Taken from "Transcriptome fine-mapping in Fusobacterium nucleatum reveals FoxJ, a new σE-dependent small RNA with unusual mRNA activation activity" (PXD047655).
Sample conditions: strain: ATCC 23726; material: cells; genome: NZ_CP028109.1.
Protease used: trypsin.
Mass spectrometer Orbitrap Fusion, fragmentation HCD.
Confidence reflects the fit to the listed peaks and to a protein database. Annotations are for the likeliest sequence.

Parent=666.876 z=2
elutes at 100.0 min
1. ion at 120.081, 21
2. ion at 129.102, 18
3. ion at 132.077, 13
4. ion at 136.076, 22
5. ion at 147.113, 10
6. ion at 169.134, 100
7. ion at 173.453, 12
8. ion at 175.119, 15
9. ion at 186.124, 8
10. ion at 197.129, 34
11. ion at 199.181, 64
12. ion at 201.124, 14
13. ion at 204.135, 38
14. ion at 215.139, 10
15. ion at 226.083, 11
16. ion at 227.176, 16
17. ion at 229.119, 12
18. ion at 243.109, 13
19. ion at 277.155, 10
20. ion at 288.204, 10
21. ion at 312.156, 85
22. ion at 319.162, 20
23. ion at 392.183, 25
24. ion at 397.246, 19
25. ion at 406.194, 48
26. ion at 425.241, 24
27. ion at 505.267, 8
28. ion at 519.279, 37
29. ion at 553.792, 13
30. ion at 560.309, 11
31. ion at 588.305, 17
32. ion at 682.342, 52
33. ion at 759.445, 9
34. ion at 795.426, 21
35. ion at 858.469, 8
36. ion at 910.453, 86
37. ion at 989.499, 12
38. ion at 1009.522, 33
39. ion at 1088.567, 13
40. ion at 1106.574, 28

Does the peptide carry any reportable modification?
No, there is none to report.

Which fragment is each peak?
{"129.102": "y1-H2O+", "136.076": "imm. Y", "147.113": "y1+", "169.134": "internal PV-CO", "186.124": "y2-H2O+", "197.129": "internal PV", "199.181": "a2+", "201.124": "internal LS", "204.135": "y2+", "227.176": "b2+", "229.119": "internal DI", "277.155": "internal IY", "312.156": "internal PVD", "319.162": "y3+", "392.183": "internal DIY", "406.194": "y4+", "425.241": "internal LPVD", "505.267": "y9++", "519.279": "y5+", "553.792": "y10++", "588.305": "internal PVDIY", "682.342": "y6+", "795.426": "y7+", "910.453": "y8+", "1009.522": "y9+", "1088.567": "y10-H2O+", "1106.574": "y10+"}

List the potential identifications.
LLPVDIYLSDGK
Match confidence: 0.99

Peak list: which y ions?
y1, y2, y3, y4, y5, y6, y7, y8, y9 and y10.

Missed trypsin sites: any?
Missed cleavages: none.

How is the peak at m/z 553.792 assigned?
For m/z 553.792, the assignment is y10++: the last 10 residues (PVDIYLSDGK), charge 2+.

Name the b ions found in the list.
b2.